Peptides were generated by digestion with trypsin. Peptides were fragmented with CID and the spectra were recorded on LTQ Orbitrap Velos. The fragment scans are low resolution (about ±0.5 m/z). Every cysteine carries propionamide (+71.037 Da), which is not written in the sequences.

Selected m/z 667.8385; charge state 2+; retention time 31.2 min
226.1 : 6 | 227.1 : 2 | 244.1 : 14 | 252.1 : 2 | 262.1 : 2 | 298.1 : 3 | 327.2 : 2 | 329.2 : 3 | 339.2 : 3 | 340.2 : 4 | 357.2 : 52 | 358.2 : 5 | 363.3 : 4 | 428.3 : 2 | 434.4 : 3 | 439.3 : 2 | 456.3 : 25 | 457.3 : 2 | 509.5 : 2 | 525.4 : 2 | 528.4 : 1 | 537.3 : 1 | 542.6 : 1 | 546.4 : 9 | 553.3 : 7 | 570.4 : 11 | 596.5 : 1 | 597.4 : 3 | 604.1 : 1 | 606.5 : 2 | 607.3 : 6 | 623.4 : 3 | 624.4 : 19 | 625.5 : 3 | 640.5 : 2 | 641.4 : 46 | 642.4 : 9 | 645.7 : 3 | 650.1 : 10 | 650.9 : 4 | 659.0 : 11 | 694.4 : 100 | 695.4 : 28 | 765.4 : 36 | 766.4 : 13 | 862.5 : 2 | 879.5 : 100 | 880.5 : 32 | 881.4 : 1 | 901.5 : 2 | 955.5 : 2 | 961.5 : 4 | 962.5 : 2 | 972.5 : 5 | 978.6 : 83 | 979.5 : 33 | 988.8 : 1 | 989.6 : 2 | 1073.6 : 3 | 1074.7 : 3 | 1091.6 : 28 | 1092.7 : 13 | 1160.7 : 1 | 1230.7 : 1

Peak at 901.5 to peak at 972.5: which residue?
The gap amounts to 71.0; the matching residue is alanine (A) at residue mass 71.0.

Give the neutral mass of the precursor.
Evaluating 2 × (m/z − 1.00728) gives 1333.662 Da.

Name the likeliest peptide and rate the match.
- NEIVNAPYATSR (firm, 99%)

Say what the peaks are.
- y3, 363.3
- y4, 434.4
- y5, 597.4
- y6, 694.4
- y7, 765.4
- y8, 879.5
- y9, 978.6
- y10, 1091.6
- y10(2+), 546.4
- b2, 244.1
- b3, 357.2
- b4, 456.3
- b5, 570.4
- b6, 641.4
- b8, 901.5
- b9, 972.5
- y8-NH3, 862.5
- y9-NH3, 961.5
- y10-NH3, 1074.7
- b2-H2O, 226.1
- b3-H2O, 339.2
- b3-NH3, 340.2
- b4-NH3, 439.3
- b5-NH3, 553.3
- b6-H2O, 623.4
- b6-NH3, 624.4
- b9-NH3, 955.5
- a3, 329.2
- precursor-H2O(2+), 659.0
- b3 13C, 358.2
- b4 13C, 457.3
- b6-NH3 13C, 625.5
- b6 13C, 642.4
- y6 13C, 695.4
- y7 13C, 766.4
- y8 13C, 880.5
- y9-NH3 13C, 962.5
- y9 13C, 979.5
- y10 13C, 1092.7

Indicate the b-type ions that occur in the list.
b2, b3, b4, b5, b6, b8 and b9.